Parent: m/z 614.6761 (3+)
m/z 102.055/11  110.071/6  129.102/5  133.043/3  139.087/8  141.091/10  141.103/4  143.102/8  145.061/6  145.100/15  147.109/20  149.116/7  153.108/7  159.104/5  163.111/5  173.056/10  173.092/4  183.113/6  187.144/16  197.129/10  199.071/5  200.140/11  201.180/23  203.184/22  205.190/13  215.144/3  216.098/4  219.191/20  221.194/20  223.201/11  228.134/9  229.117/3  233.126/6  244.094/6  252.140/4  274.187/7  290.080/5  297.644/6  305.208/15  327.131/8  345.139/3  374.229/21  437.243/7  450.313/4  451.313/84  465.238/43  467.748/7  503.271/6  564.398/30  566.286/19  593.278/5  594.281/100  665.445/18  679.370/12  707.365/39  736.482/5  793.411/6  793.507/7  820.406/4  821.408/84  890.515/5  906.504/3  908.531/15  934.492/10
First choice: [iTRAQ8plex]-C[Carbamidomethyl]EININ[Deamidated]GATLK[iTRAQ8plex] [0.99]
Formula: C65[13C]14H136N20[15N]2O25S | Calculated mass: 1841.0178 Da | Precursor error: -6.1 ppm | Bond coverage: 10 of 10 | Stretches of unproven order: none
What each peak is:
m/z 102.055/11[immonium E]  110.071/6[n/a]  129.102/5[n/a]  133.043/3[immonium C(cam)]  139.087/8[n/a]  141.091/10[n/a]  141.103/4[n/a]  143.102/8[n/a]  145.061/6[int. N[Deamidated]G-CO]  145.100/15[n/a]  147.109/20[n/a]  149.116/7[n/a]  153.108/7[n/a]  159.104/5[n/a]  163.111/5[n/a]  173.056/10[int. N[Deamidated]G]  173.092/4[int. AT]  183.113/6[n/a]  187.144/16[n/a]  197.129/10[n/a]  199.071/5[n/a]  200.140/11[int. IN-CO]  201.180/23[n/a]  203.184/22[n/a]  205.190/13[n/a]  215.144/3[n/a]  216.098/4[n/a]  219.191/20[n/a]  221.194/20[n/a]  223.201/11[n/a]  228.134/9[int. IN]  229.117/3[int. IN[Deamidated]]  233.126/6[n/a]  244.094/6[n/a]  252.140/4[n/a]  274.187/7[y2-NH3(2+)]  290.080/5[n/a]  297.644/6[n/a]  305.208/15[n/a]  327.131/8[n/a]  345.139/3[int. N[Deamidated]GAT]  374.229/21[n/a]  437.243/7[a1]  450.313/4[n/a]  451.313/84[y1]  465.238/43[b1]  467.748/7[n/a]  503.271/6[n/a]  564.398/30[y2]  566.286/19[a2]  593.278/5[n/a]  594.281/100[b2]  665.445/18[y3]  679.370/12[a3]  707.365/39[b3]  736.482/5[y4]  793.411/6[a4]  793.507/7[y5]  820.406/4[n/a]  821.408/84[b4]  890.515/5[y6-H2O]  906.504/3[n/a]  908.531/15[y6]  934.492/10[b5]

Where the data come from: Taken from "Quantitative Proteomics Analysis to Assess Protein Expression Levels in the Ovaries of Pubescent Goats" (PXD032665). organism=Capra hircus. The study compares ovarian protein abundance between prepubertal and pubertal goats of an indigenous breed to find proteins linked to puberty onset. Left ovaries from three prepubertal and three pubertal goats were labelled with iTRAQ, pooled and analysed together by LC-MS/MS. Conditions of this sample: strain: Anhui white goat; material: ovary; itraq mix: prepubertal and pubertal ovaries. The peptides result from digestion with trypsin. Instrument of acquisition: Q Exactive HF.